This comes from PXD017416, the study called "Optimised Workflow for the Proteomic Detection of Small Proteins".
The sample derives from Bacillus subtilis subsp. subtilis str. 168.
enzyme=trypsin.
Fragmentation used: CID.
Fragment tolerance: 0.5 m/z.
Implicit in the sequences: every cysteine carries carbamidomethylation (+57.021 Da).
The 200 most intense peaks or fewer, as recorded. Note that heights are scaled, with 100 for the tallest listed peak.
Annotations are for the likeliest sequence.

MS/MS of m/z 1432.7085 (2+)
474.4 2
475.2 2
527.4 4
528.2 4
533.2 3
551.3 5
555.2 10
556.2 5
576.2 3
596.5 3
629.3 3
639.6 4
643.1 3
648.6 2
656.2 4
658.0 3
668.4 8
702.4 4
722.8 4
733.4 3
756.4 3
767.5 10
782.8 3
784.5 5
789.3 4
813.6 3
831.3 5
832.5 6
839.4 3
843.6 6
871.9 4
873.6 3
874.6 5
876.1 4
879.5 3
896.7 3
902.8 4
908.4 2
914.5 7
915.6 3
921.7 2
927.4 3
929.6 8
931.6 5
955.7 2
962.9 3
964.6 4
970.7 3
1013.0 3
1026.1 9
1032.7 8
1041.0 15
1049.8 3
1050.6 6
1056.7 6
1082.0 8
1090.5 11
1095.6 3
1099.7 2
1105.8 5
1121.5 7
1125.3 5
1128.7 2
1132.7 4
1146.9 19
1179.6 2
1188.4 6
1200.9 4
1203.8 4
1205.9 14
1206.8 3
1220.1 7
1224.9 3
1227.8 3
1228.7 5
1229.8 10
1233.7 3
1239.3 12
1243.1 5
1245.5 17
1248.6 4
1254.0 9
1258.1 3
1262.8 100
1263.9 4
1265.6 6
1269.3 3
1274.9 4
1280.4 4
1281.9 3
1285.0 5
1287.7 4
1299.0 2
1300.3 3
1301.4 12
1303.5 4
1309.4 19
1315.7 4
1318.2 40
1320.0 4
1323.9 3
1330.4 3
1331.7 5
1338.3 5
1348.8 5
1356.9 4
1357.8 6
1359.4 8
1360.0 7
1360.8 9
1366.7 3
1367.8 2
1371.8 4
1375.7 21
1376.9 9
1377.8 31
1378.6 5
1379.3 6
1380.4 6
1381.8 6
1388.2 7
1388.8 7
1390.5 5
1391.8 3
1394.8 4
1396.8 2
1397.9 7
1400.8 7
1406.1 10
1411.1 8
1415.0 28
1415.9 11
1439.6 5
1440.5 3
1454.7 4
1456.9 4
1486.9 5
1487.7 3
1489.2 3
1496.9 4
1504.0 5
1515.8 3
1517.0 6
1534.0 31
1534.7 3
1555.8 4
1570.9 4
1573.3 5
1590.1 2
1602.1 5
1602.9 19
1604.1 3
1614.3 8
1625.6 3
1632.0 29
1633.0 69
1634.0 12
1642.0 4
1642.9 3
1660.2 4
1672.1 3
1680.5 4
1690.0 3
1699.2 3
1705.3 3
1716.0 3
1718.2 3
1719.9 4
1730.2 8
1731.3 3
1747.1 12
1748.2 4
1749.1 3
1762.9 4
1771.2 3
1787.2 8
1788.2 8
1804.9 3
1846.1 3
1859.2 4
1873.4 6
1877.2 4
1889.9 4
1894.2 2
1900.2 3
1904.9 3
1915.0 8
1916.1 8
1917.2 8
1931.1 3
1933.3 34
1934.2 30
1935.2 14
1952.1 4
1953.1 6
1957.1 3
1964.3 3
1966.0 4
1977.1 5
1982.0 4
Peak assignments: 1049.8 = y9, 1205.9 = y11 +GV, 1262.8 = y12 +G, 1377.8 = y13 +N[Deamidated], 1534.0 = y15 +GV, 1633.0 = y16 +V, 1041.0 = y20++, 1254.0 = y24++, 1318.2 = y25++ +E, 1375.7 = y26++ +D, 784.5 = b7, 931.6 = b8 +F, 1331.7 = b12, 1388.8 = b13 +G, 1602.9 = b15 +VN[Deamidated], 1239.3 = b24++, 1309.4 = y25-H2O++, 555.2 = b5-NH3, 668.4 = b6-NH3, 767.5 = b7-NH3, 914.5 = b8-NH3, 970.7 = b9-H2O, 1099.7 = b10-H2O, 1371.8 = b13-NH3, 1642.0 = b16-H2O, 1360.8 = y13-NH3 or a13, 556.2 = b5-NH3 iso1, 915.6 = b8-NH3 iso1, 1206.8 = y11 iso1, 1263.9 = y12 iso1, 1378.6 = y13 iso1, 1604.1 = b15 iso1, 1634.0 = y16 iso1
Proposed peptide: NDENVLVFGEDVGVN[Deamidated]GGVFRATEGLQK (confidence 0.98)
Formula: C124H194N34O44; Calculated mass: 2863.3988 Da; Bonds covered: 13 of 26; Source protein: Pyruvate dehydrogenase E1 component subunit beta (pdhB, P21882); Neutral mass: 2863.402 Da; Order not fixed by the main ion series: N4-V7, G9-D11, G17-V18, F19-G24, L25-K27